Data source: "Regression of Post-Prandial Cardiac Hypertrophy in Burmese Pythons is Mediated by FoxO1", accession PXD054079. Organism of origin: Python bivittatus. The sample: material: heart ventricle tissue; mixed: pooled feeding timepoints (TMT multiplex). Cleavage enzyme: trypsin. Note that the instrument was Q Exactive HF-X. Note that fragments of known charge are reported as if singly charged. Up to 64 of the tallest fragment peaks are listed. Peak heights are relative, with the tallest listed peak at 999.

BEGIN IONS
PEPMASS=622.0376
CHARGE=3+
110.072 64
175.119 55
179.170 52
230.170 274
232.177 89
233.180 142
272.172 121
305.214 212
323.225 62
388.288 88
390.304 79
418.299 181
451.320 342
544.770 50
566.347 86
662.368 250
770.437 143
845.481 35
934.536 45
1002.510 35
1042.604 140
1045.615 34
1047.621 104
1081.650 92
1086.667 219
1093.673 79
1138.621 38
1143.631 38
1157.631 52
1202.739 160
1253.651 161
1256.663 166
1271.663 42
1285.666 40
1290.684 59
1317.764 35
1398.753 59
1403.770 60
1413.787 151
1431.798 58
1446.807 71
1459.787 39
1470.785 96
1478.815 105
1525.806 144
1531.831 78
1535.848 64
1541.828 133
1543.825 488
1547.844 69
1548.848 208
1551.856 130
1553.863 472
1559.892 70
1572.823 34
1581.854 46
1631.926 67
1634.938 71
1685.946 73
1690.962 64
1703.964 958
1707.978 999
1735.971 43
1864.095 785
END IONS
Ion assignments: {"451.320": "y_1", "566.347": "y_2", "770.437": "y_4", "1202.739": "y_5", "1317.764": "y_6", "1446.807": "y_7", "418.299": "b_1", "662.368": "b_3", "1413.787": "b_7", "390.304": "a_1", "1864.095": "precursor", "305.214": "whole tag"}
Proposed peptides:
#1 [+304.2071]-LEDK[+304.2071]GFDK[+304.2071]	99%
Mods: a TMTpro tag on the N-terminus, a TMTpro tag on K4 and a TMTpro tag on K8 | Calculated mass: 1863.0923 Da | Error: -0.7 ppm | From protein: Barrier-to-autointegration factor (BANF1, A0A9F5J4Z0) | Species: Python bivittatus | Measured neutral mass: 1863.091 Da